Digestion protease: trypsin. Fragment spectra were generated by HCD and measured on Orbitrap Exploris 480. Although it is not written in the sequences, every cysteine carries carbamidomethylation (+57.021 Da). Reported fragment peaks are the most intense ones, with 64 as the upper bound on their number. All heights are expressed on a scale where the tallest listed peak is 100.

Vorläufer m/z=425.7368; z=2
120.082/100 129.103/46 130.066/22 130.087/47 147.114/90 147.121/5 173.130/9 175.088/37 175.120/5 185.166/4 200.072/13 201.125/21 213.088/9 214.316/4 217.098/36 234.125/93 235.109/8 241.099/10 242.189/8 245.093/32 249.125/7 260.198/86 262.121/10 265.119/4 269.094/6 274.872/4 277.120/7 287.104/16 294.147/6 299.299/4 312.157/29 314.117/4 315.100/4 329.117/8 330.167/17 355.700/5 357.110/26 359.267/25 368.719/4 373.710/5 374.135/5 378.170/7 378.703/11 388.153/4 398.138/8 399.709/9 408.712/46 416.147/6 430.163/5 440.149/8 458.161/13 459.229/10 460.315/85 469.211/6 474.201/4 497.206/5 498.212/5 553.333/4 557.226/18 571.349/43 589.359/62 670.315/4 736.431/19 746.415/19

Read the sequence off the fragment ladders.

The neutral mass of the precursor (m/z 425.7368, 2+) is 849.459 Da.

For the y series, read from the C-terminus and start from water plus a proton (19.018):
y1 147.114: +128.096 = K
y2 260.198: +113.084 = L/I
y3 359.267: +99.069 = V
y4 460.315: +101.048 = T
y5 589.359: +129.044 = E
y6 736.431: +147.072 = F
Whole peptide (MH+) minus the last y ion: 114.04 = N

The matched sequence, NFETVLK, has a theoretical mass of 849.460 Da. Telling L from I takes more than these masses.

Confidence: 99%
Marked peaks:
  120.082 imm F
  129.103 y1-H2O
  130.087 y1-NH3
  147.114 y1
  173.130 internal TV-CO
  201.125 internal TV
  234.125 a2
  242.189 y2-H2O
  245.093 b2-NH3
  249.125 internal FE-CO
  260.198 y2
  262.121 b2
  277.120 internal FE
  312.157 internal ETV-H2O
  330.167 internal ETV
  359.267 y3
  368.719 y6(2+)
  374.135 b3-NH3
  378.170 internal FET
  460.315 y4
  474.201 b4-H2O
  571.349 y5-H2O
  589.359 y5
  736.431 y6